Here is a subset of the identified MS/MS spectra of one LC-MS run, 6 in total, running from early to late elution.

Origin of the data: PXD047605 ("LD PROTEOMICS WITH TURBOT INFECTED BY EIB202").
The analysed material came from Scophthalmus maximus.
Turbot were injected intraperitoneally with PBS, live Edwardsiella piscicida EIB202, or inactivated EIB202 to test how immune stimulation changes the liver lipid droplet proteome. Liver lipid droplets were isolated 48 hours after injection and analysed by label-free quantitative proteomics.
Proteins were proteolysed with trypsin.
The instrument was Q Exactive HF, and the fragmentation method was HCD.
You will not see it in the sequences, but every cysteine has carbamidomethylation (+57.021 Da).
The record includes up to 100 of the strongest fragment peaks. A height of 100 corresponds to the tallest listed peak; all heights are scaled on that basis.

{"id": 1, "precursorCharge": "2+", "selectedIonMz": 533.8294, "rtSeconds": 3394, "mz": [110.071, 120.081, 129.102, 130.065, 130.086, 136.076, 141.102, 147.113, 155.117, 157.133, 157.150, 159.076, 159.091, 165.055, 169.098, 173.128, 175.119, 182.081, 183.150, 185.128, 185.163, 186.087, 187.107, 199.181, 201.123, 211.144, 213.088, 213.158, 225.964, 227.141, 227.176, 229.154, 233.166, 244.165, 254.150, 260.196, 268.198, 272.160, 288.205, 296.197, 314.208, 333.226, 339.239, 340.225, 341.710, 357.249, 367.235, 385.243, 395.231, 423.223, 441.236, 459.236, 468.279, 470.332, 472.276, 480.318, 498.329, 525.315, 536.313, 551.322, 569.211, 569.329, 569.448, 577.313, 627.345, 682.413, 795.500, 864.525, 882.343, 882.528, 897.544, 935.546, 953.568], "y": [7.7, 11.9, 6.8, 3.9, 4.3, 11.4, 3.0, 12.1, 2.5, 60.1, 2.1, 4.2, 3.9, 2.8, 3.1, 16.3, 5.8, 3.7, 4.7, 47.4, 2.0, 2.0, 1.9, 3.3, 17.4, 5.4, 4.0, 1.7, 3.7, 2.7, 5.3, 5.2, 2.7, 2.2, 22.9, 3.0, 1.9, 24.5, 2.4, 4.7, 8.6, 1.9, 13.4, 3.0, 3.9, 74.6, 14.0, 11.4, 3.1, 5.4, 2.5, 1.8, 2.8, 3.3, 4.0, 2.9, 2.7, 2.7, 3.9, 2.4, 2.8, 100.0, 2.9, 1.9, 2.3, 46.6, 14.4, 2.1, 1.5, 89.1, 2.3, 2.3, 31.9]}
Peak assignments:
ion	m/z
y1	147.11
y2	260.20
y3	357.25
y4	472.28
y5	569.33
y6	682.41
y6^2+	341.71
y7	795.50
y8	882.53
y9	953.57
b2	185.13
b3	272.16
b4	385.24
b5	498.33
y1-H2O	129.10
y1-NH3	130.09
y3-H2O	339.24
y3-NH3	340.23
y5-H2O	551.32
y8-H2O	864.53
y9-H2O	935.55
y9-H2O^2+	468.28
b3-H2O	254.15
b4-H2O	367.24
b5-H2O	480.32
a2	157.13
a3	244.17
a5	470.33
prec-NH3^2+	525.32
internal AS	159.08
internal SL-CO	173.13
internal LP-CO	183.15
internal LL-CO	199.18
internal SL	201.12
internal LP	211.14
internal PD	213.09
internal LL	227.18
internal SLL-H2O	296.20
internal SLL	314.21
internal LPDP	423.22
Candidate sequences:
- LASLLPDPLK	very high, 99%
Mods: none | Theoretical neutral mass: 1065.6434 Da | Neutral mass: 1065.644 Da | Residues whose order the peaks leave open: none

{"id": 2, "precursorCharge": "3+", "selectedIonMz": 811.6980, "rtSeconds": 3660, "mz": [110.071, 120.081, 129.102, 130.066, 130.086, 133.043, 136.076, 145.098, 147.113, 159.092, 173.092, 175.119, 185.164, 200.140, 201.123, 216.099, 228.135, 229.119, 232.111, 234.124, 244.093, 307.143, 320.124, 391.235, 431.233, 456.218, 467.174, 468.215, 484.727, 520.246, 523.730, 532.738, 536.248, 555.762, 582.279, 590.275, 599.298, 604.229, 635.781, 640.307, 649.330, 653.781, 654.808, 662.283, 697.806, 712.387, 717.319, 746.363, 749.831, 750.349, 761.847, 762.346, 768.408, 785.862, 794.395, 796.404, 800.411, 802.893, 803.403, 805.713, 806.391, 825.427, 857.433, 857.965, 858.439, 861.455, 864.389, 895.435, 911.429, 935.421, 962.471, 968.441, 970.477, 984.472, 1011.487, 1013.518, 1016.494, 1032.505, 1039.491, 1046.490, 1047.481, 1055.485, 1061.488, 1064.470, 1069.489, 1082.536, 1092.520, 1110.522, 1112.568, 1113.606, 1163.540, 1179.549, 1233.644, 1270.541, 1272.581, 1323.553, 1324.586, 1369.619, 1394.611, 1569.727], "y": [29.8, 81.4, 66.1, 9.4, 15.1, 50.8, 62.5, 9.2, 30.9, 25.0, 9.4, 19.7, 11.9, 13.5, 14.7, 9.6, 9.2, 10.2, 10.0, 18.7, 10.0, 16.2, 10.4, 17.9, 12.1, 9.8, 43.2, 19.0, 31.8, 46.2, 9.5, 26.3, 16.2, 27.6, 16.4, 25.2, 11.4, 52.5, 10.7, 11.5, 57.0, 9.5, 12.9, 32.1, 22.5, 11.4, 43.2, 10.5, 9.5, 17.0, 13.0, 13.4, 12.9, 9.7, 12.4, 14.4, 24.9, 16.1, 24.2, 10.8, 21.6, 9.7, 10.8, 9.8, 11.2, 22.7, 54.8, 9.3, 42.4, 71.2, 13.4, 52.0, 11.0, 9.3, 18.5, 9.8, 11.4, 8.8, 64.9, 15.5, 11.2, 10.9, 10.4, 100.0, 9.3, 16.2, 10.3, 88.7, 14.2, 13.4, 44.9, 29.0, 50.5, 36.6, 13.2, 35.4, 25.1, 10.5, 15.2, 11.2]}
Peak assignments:
ion	m/z
y1	147.11
y2	307.14
y3	467.17
y4	604.23
y5	717.32
y6	864.39
y7	935.42
y7^2+	468.22
y8	1064.47
y8^2+	532.74
y9	1163.54
y9^2+	582.28
y10	1323.55
y10^2+	662.28
y11	1394.61
y11^2+	697.81
y13^2+	761.85
b4	536.25
b5	649.33
b6	796.40
b7	911.43
b7^2+	456.22
b8	968.44
b8^2+	484.73
b9	1039.49
b9^2+	520.25
b10	1110.52
b10^2+	555.76
b11	1270.54
b11^2+	635.78
b12	1369.62
b13^2+	749.83
b14	1569.73
y1-H2O	129.10
y1-NH3	130.09
y8-H2O^2+	523.73
y10-NH3^2+	653.78
b10-H2O	1092.52
a6	768.41
a9	1011.49
internal VE-CO	201.12
internal VE	229.12
internal DGA	244.09
internal FDG	320.12
imm(H)	110.07
imm(F)	120.08
imm(C(cam))	133.04
imm(Y)	136.08
y13^2+ isotope	762.35
Candidate sequences:
- RSEYIFDGAACVEAFLHCCK	very high, 99%
Mods: only the fixed ones | Theoretical neutral mass: 2432.0712 Da | Neutral mass: 2432.072 Da | Residues whose order the peaks leave open: R1-Y4

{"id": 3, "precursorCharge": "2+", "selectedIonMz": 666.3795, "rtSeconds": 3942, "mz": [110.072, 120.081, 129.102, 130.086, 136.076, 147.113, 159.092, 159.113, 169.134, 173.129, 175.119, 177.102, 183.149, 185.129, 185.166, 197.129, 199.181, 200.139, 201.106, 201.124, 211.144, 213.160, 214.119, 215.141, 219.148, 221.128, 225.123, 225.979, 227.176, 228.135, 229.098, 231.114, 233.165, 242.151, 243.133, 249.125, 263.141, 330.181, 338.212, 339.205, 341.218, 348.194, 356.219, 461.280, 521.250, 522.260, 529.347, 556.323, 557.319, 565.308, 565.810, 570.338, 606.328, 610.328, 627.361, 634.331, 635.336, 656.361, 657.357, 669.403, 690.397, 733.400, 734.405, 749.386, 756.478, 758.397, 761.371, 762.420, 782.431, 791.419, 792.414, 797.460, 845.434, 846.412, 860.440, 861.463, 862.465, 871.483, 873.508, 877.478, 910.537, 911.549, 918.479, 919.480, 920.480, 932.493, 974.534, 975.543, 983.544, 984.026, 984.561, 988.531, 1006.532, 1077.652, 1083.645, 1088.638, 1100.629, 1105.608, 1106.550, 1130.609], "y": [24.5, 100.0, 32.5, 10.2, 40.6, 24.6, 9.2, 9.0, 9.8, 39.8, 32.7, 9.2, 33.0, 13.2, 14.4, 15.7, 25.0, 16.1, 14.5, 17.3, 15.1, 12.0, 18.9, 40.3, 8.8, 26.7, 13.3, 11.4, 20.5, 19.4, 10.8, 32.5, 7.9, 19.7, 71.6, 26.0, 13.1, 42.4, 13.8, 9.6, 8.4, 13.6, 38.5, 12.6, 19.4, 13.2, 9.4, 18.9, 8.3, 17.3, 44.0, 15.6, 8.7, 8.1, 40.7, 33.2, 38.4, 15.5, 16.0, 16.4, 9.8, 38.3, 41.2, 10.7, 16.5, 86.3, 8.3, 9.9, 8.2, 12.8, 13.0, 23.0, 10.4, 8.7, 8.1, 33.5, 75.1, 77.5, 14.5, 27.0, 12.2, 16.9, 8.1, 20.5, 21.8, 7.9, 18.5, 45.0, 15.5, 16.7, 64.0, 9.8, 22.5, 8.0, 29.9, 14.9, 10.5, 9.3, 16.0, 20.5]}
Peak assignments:
ion	m/z
y1	175.12
y5	556.32
y6	627.36
y7	758.40
y8	871.48
y9	984.56
y10	1083.65
b2	249.13
b3	348.19
b4	461.28
y6-NH3	610.33
b2-H2O	231.11
b3-H2O	330.18
a2	221.13
imm(F)	120.08
Candidate sequences:
- FTVLLMANGPLR	very high, 99%
Mods: none | Theoretical neutral mass: 1330.7431 Da | Neutral mass: 1330.744 Da | Residues whose order the peaks leave open: F1-T2, N8-L11

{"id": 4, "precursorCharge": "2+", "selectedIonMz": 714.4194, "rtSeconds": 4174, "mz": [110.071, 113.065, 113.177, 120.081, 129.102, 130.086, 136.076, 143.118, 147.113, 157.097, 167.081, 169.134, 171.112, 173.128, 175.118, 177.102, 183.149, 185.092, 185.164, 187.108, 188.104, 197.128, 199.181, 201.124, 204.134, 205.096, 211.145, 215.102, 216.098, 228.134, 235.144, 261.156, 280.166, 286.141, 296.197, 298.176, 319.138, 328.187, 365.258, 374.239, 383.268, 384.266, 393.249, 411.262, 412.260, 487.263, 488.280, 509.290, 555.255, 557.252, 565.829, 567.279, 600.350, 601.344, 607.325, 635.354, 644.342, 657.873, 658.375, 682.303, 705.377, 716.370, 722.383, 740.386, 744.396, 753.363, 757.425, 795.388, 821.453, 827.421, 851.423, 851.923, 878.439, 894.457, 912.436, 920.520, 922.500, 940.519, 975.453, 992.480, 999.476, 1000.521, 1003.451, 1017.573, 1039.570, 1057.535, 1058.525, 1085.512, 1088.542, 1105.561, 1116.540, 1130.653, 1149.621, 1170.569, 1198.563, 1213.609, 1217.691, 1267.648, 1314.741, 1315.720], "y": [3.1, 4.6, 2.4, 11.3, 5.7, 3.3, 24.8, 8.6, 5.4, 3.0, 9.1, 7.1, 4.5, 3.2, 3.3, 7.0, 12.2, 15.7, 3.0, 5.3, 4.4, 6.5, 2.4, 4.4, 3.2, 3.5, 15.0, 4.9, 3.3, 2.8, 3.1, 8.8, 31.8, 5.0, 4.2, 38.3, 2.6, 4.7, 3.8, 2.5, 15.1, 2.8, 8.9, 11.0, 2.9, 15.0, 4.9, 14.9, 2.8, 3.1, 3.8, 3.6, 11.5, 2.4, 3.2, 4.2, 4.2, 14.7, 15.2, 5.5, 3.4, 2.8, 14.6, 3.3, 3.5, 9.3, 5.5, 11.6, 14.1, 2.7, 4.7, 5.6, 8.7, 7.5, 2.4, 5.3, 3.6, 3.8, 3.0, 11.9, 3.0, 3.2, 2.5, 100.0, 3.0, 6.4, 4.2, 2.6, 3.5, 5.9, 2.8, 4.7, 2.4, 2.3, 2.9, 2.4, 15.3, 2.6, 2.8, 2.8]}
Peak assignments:
ion	m/z
y1	147.11
y2	204.13
y3	261.16
y4	374.24
y5	488.28
y6	635.35
y7	722.38
y8	821.45
y9	920.52
y10	1017.57
y10^2+	509.29
y11	1130.65
y11^2+	565.83
y12	1217.69
y13	1314.74
y13^2+	657.87
b2	211.15
b3	298.18
b4	411.26
y1-H2O	129.10
y1-NH3	130.09
y2-NH3	187.11
y12-H2O^2+	600.35
b3-H2O	280.17
b4-H2O	393.25
a2	183.15
a4	383.27
internal PS-CO	157.10
internal PS-H2O	167.08
internal PV-CO	169.13
internal SL-CO	173.13
internal PS	185.09
internal PV	197.13
internal SL	201.12
internal NI	228.13
internal PVV	296.20
internal PVVSFN	644.34
imm(F)	120.08
y13^2+ isotope	658.38
Candidate sequences:
- IPSLPVVSFNIGGK	very high, 99%
Mods: none | Theoretical neutral mass: 1426.8184 Da | Neutral mass: 1426.824 Da | Residues whose order the peaks leave open: none
Apparently also in the isolation window: GIDVQQVSLVINYDLPTNR, charge 3, m/z 715.39; its peaks: b2 171.11, y1 175.12, b3 286.14, y4 487.26, b8 827.42, y7 878.44, y8 992.48, y9 1105.56

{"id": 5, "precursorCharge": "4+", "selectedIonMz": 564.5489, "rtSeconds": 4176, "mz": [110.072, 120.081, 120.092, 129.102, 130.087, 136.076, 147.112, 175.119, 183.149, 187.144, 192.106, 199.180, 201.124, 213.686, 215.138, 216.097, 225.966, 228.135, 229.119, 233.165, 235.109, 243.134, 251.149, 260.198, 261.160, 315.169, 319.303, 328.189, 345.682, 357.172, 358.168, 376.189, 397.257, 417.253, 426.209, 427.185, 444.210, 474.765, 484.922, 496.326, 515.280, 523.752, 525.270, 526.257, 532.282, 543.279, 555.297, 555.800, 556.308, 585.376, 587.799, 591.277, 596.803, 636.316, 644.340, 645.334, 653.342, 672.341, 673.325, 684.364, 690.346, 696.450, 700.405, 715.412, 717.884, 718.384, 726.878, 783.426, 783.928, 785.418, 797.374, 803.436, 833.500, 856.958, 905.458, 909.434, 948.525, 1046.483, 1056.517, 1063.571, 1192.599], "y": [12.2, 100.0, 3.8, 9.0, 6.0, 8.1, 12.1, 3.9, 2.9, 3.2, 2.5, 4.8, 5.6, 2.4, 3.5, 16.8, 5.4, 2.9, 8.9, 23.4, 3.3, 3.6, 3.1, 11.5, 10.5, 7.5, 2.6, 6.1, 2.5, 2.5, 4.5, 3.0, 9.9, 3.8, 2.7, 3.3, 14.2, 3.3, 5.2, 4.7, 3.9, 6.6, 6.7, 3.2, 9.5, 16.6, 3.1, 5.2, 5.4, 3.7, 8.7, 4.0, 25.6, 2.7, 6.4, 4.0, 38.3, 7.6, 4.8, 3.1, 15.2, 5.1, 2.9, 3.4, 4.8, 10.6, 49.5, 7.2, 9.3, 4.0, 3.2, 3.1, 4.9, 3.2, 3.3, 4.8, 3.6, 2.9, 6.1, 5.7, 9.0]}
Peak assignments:
ion	m/z
y1	147.11
y2	260.20
y3	397.26
y4	496.33
y6	696.45
y7	833.50
y7^2+	417.25
y8	948.53
y8^2+	474.77
y9^2+	532.28
y10	1192.60
y10^2+	596.80
y11^2+	653.34
y12^2+	726.88
y12^3+	484.92
y13^2+	783.43
y14^2+	856.96
b2	216.10
b3	315.17
b4	444.21
b5	543.28
b6	690.35
b7	803.44
b9	1063.57
y1-H2O	129.10
y1-NH3	130.09
y10-H2O^2+	587.80
y11-H2O^2+	644.34
y12-H2O^2+	717.88
b4-NH3	427.19
b5-H2O	525.27
b5-NH3	526.26
b6-H2O	672.34
b6-NH3	673.33
b7-H2O	785.42
a5	515.28
internal SL	201.12
internal LE-CO	215.14
internal QV	228.14
internal VE	229.12
internal FI-CO	233.17
internal LE	243.13
internal HL	251.15
internal FI	261.16
internal VEV	328.19
internal EVF	376.19
imm(H)	110.07
imm(F)	120.08
y13^2+ isotope	783.93
Candidate sequences:
- SQVEVFIFLEDDHSLVHLK	very high, 99%
Mods: none | Theoretical neutral mass: 2254.1634 Da | Neutral mass: 2254.166 Da | Residues whose order the peaks leave open: S1-Q2, S14-L15

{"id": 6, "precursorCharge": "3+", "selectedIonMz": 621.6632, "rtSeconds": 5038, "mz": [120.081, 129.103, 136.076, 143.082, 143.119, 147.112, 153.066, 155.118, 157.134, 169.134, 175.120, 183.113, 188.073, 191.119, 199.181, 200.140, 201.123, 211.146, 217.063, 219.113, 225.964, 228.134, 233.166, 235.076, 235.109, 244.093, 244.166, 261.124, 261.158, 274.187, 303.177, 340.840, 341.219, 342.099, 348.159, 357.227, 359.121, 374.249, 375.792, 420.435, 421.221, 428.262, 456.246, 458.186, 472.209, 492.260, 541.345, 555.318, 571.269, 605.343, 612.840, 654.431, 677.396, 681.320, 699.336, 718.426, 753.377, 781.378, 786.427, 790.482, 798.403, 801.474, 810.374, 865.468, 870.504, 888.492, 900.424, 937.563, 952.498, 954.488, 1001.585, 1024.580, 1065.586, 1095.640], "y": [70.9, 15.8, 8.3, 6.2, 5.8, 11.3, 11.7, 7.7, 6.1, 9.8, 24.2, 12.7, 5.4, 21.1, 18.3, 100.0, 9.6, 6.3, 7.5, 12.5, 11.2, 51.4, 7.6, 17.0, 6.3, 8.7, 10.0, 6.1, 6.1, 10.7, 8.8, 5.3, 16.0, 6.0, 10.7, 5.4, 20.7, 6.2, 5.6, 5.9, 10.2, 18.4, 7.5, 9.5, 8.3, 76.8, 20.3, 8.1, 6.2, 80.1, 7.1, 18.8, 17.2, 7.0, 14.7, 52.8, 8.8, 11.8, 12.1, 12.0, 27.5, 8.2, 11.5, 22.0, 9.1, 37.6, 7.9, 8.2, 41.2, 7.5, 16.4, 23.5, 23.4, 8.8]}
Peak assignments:
ion	m/z
y1	175.12
y2	274.19
y3	421.22
y4	492.26
y5	605.34
y5^2+	303.18
y6	718.43
y7	865.47
y8	952.50
y9	1065.59
b2	228.13
b3	341.22
b4	456.25
b6	699.34
b7	798.40
y3-CH4SO	357.23
y4-CH4SO	428.26
y5-CH4SO	541.35
y6-CH4SO	654.43
y9-CH4SO	1001.59
y13-NH3^2+	753.38
b6-H2O	681.32
b7-NH3	781.38
a2	200.14
internal LS-H2O	183.11
internal LS	201.12
internal SM[+15.9949]-H2O	217.06
internal SM[+15.9949]	235.08
internal DQ	244.09
internal LSM[+15.9949]	348.16
internal DQD	359.12
internal DQDV	458.19
Candidate sequences:
- NLIDQDVLSM[+15.9949]LLAM[+15.9949]VR	very high, 99%
Mods: oxidation on M10 and oxidation on M14 | Theoretical neutral mass: 1861.9642 Da | Neutral mass: 1861.968 Da | Residues whose order the peaks leave open: N1-L2, Q5-D6